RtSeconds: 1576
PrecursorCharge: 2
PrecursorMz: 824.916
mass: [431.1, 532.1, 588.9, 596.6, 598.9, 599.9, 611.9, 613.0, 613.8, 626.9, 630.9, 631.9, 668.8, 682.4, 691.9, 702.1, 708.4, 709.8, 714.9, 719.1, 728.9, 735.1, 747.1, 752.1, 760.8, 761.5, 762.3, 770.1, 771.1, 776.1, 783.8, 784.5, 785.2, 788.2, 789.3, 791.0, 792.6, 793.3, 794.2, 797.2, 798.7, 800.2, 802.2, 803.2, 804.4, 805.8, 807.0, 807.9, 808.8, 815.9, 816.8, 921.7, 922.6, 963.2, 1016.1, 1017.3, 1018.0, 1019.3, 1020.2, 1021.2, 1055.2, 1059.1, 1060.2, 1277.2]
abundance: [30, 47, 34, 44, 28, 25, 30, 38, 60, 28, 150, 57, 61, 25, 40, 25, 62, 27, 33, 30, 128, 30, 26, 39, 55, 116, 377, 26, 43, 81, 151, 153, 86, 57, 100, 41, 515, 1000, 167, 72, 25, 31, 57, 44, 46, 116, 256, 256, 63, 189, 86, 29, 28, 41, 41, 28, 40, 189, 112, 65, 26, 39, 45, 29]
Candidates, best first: {"KPM[Oxidation]ANQFNAVTAQGR": 0.90}
PTMs: oxidation on M3; Theoretical neutral mass: 1647.8151 Da; Share of listed intensity explained: 3%; Bonds covered: 0 of 14; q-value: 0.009; Measured neutral mass: 1647.817 Da; Stretches of unproven order: K1-R15
Explained peaks:
  815.9 precursor-H2O²⁺

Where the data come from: The digesting enzyme was trypsin. Fragmentation technique: CID. Fragments were measured at unit resolution, so match them within 0.5 m/z.